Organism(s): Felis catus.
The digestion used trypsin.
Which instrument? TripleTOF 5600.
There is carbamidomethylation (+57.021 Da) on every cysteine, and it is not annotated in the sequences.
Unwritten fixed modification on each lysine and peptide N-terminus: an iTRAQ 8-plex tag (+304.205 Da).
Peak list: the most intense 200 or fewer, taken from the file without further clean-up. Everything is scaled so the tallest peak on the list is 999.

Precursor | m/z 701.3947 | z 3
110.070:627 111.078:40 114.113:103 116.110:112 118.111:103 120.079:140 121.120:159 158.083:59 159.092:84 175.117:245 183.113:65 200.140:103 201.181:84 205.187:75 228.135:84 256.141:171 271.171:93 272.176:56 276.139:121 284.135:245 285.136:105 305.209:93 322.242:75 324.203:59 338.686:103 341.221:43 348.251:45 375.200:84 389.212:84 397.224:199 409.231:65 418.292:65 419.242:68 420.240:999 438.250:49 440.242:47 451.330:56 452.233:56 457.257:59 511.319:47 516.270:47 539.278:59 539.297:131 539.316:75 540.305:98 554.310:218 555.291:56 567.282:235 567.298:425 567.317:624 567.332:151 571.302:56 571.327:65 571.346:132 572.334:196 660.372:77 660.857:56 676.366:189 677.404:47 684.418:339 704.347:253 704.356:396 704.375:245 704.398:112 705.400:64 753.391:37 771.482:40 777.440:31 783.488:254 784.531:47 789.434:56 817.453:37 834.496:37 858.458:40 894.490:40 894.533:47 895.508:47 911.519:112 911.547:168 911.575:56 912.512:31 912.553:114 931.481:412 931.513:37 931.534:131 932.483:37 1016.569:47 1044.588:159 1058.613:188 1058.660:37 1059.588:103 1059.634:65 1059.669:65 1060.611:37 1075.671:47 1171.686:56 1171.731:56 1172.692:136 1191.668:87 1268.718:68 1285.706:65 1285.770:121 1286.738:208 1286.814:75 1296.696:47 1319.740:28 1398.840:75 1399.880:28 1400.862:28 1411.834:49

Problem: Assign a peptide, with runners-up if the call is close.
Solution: DFHINLFQVLPWLR (confidence 0.99)

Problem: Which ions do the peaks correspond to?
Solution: 110.070 = Imm-H, 114.113 = reporter ion, 116.110 = reporter ion, 118.111 = reporter ion, 121.120 = reporter ion, 159.092 = Imm-W, 175.117 = y1, 200.140 = internal IN-CO, 228.135 = internal IN, 285.136 = internal FH, 341.221 = internal INL, 397.224 = internal LPW, 409.231 = b4++, 420.240 = b1, 457.257 = y3-NH3, 539.316 = a2, 554.310 = y4-NH3, 567.317 = b2, 571.327 = y4, 676.366 = a3, 684.418 = y5, 704.375 = b3, 783.488 = y6, 817.453 = b4, 894.533 = y7-NH3, 911.547 = y7, 912.553 = y7 isotope, 931.481 = b5, 932.483 = b5 isotope, 1044.588 = b6, 1058.613 = y8, 1171.686 = y9, 1191.668 = b7, 1268.718 = y10-NH3, 1398.840 = y11

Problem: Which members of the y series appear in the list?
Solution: y1, y4, y5, y6, y7, y8, y9 and y11.

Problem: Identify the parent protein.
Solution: Complement factor B (CFB, A0ABI7YSR0), residues 743 to 756.